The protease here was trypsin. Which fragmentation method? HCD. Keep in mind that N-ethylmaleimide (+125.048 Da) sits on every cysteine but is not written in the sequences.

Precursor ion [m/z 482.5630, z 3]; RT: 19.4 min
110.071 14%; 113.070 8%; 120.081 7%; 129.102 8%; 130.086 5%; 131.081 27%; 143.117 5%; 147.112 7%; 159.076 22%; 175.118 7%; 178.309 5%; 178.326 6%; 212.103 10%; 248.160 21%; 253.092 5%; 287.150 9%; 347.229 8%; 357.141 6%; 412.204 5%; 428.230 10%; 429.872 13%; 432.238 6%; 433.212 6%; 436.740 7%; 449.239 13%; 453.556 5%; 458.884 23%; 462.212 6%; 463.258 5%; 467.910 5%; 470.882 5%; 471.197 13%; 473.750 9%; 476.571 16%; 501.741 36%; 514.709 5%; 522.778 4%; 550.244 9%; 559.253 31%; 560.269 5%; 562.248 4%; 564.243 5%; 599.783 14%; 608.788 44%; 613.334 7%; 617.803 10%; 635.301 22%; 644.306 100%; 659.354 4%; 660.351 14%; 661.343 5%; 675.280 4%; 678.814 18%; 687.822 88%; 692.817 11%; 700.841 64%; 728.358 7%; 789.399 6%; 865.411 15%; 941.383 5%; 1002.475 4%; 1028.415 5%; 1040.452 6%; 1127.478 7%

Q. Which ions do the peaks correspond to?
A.
- y1 +K, 147.112
- y2 +T, 248.160
- y3 +V, 347.229
- y5 +EH, 613.334
- y6 +D, 728.358
- y7 +H, 865.411
- y7^2, 433.212
- y8 +H, 1002.475
- y8^2, 501.741
- y9^2 +D, 559.253
- y10^2 +V, 608.788
- y11^2 +A, 644.306
- y11^3, 429.872
- y12^2 +S, 687.822
- y12^3, 458.884
- b2 +AS, 159.076
- y1-H2O, 129.102
- y1-NH3, 130.086
- y9-H2O^2, 550.244
- y10-H2O^2, 599.783
- y11-H2O^2, 635.301
- y12-H2O^2, 678.814
- b3-H2O, 212.103
- a2, 131.081
- internal-DH, 253.092
- immonium H, 110.071

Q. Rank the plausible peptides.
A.
1. ASAVDHHDEHVTK - 0.99